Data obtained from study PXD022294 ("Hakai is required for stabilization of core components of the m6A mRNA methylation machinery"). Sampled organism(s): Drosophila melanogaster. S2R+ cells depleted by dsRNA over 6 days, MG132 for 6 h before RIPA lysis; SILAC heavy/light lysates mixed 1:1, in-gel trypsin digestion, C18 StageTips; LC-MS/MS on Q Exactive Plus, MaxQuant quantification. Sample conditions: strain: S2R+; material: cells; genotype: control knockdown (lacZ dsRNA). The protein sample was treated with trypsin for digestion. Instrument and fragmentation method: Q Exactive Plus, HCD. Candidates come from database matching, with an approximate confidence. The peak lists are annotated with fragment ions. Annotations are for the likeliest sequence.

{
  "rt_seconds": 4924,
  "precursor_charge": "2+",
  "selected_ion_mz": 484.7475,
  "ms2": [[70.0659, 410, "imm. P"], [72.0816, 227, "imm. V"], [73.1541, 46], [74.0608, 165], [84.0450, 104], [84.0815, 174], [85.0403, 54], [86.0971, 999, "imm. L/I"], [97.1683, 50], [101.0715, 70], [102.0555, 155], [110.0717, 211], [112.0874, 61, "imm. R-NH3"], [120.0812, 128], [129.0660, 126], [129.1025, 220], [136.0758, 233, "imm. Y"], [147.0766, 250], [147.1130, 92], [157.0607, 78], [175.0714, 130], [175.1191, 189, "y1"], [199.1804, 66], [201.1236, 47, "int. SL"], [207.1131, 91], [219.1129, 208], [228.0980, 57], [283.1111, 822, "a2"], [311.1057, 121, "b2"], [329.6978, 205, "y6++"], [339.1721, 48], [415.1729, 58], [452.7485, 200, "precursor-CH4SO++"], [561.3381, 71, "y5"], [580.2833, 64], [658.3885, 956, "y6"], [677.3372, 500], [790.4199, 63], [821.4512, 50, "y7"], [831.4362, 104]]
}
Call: M(+15.99)YPSLVSR
Est. probability: 99%
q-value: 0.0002; Order taken from the database: S4-S7